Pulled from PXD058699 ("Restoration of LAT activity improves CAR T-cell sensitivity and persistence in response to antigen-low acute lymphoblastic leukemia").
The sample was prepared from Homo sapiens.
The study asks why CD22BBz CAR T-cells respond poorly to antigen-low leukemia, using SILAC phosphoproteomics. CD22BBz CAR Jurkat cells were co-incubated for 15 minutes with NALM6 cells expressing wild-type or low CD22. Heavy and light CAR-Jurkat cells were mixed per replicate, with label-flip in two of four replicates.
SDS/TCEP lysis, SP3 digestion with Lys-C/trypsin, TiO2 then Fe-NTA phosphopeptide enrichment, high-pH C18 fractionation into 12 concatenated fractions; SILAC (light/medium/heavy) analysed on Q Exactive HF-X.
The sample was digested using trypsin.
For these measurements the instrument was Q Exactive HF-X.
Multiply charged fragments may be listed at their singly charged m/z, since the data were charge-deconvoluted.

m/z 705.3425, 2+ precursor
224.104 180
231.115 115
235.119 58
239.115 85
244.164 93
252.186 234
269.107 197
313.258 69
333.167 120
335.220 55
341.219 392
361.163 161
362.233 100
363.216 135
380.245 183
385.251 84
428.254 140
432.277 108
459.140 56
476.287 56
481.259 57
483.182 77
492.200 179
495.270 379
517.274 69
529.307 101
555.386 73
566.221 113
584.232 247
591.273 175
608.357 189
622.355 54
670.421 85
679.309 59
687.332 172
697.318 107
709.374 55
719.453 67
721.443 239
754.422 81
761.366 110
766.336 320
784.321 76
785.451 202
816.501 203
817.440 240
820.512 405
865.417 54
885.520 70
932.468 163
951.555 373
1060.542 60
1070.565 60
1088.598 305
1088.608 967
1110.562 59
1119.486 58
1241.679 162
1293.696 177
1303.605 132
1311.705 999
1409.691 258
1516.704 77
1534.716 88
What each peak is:
252.186	y(2)
380.245	y(3)
495.270	y(4)
608.357	y(5)
721.443	y(6)
820.512	y(7)
951.555	y(8)
1088.608	y(9)
459.140	b(4)
362.233	y(3)-H2O
363.216	y(3)-NH3
224.104	b(3)-H3PO4
361.163	b(4)-H3PO4
492.200	b(5)-H3PO4
591.273	b(6)-H3PO4
784.321	b(7)-H2O
817.440	b(8)-H3PO4
932.468	b(9)-H3PO4
1409.691	precursor
231.115	int. MV
269.107	int. HM
481.259	int. HMVI
Potential peptides:
#1 S[+79.9663]PGHMVILDQTK[+4.0251], firm
Mods: phosphorylation on S1 and a SILAC label on K12
Precursor mass error: -1.4 ppm
Intensity explained: 47%
Bond coverage: 8 of 11
Species: Homo sapiens
Neutral mass: 1408.670 Da
Order taken from the database: S1-G3, T11-K12